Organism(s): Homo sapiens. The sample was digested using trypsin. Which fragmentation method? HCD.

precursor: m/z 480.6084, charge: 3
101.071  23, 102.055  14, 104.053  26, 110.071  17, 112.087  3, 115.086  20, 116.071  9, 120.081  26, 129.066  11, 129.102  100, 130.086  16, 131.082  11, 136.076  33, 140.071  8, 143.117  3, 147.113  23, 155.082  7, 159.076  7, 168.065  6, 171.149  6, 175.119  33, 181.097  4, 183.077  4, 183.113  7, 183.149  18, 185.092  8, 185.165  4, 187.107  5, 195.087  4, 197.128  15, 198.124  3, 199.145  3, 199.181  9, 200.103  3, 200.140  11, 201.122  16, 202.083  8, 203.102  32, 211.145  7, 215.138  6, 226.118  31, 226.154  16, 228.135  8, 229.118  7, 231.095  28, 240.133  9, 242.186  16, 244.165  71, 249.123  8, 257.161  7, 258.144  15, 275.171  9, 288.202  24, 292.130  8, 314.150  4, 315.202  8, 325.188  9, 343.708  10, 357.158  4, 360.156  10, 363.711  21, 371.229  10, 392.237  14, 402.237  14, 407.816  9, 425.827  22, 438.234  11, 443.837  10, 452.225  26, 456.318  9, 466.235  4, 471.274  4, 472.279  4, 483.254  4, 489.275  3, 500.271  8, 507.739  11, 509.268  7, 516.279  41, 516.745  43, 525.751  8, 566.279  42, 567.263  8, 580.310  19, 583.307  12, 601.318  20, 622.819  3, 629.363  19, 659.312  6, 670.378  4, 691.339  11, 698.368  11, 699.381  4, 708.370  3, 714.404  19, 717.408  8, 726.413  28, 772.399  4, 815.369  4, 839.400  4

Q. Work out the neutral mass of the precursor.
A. Result 1438.803 Da; calc: (m/z − 1.00728) × 3.

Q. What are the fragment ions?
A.
imm(E): 102.06
y1-H2O+: 129.10
y1-NH3+: 130.09
y1+: 147.11
a2+: 203.10
y2-H2O+: 226.15
b2+: 231.10
y2+: 244.17
y3+: 315.20
internal-PLN: 325.19
y7++: 363.71
internal-ELK: 371.23
y4+: 402.24
b4+: 472.28
internal-PLNSA: 483.25
internal-ELKE: 500.27
y5+: 516.28
internal-PLNSAP: 580.31
b5-H2O+: 583.31
b5+: 601.32
y6+: 629.36
b6+: 714.40
y7+: 726.41

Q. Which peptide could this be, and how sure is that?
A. TELKEIPLNSAPK
Match probability: 99%
Not ruled out: none found

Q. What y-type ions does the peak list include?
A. y1, y2, y3, y4, y5, y6 and y7.

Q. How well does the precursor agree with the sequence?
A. Theory gives m/z 480.6083; the error is then +0.2 ppm.